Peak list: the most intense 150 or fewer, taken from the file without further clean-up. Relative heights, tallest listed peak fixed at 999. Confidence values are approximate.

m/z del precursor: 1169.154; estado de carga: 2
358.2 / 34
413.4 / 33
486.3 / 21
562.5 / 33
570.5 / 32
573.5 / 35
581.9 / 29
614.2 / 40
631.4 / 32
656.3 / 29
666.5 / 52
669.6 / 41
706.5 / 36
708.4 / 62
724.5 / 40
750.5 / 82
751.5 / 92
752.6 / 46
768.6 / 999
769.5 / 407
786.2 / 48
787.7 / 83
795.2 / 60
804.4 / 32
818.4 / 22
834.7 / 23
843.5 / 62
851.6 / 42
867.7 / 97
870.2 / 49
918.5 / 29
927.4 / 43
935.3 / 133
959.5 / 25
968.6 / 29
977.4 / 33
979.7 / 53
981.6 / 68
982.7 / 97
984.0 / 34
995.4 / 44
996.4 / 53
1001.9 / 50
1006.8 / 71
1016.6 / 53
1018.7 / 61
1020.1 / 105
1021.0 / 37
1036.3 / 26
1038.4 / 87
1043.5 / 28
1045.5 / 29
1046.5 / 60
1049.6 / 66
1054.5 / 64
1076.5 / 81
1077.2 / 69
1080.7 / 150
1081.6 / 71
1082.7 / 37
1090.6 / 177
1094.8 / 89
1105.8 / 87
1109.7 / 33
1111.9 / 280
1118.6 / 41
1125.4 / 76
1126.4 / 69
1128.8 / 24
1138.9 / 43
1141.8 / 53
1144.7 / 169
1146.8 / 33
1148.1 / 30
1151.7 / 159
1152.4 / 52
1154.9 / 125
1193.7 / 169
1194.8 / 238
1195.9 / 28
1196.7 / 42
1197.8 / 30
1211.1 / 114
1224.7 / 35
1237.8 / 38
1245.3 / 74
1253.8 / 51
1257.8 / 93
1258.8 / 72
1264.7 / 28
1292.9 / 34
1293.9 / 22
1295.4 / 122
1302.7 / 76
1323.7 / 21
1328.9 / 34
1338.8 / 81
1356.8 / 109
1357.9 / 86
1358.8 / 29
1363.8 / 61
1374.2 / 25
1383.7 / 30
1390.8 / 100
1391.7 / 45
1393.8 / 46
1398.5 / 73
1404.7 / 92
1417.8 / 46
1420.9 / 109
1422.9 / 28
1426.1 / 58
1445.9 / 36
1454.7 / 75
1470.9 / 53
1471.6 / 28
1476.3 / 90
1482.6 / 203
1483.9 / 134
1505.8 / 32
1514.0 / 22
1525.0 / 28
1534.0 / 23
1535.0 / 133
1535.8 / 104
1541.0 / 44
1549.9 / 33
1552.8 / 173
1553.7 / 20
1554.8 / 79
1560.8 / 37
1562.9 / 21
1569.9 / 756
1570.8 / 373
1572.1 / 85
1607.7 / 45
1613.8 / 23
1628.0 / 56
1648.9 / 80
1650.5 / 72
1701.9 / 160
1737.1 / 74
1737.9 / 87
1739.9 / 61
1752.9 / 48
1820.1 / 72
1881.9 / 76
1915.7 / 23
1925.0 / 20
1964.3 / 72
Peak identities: 768.6 (y(7)), 867.7 (y(8) +V), 981.6 (y(9) +N), 1080.7 (y(10) +V), 1193.7 (y(11) +I), 1420.9 (y(13) +QV), 1534.0 (y(14) +I), 1076.5 (y(19)++), 804.4 (b(7)), 1045.5 (b(9) +IQ), 1144.7 (b(10) +V), 1257.8 (b(11) +I), 1356.8 (b(12) +V), 1470.9 (b(13) +N), 1569.9 (b(14) +V), 1964.3 (b(18)), 982.7 (b(18)++), 750.5 (y(7)-H2O), 751.5 (y(7)-NH3), 1338.8 (b(12)-H2O), 1648.9 (y(15) or b(15)-H2O), 752.6 (y(7)-NH3 isotope), 769.5 (y(7) isotope), 1081.6 (y(10) isotope), 1258.8 (b(11) isotope), 1357.9 (b(12) isotope), 1570.8 (b(14) isotope)
Sequence: GEINFKDIQVIVNVPPTVQAR 99%
Modifications: none; Formula: C105H173N29O31; Matched intensity: 38%; Source protein: Neural cell adhesion molecule 1 (Ncam1, P13596); Protein positions: 197-217; Organism: Rattus norvegicus; Residues the ladder does not order: G1-E2, I3-D7, P15-V18, Q19-R21

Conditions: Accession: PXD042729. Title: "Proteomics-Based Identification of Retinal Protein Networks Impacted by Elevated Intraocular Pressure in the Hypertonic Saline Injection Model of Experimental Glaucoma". Derived from Rattus norvegicus. The proteins had been digested by trypsin. MS instrument: LTQ Orbitrap Velos. Fragment m/z values are accurate only to about 0.5.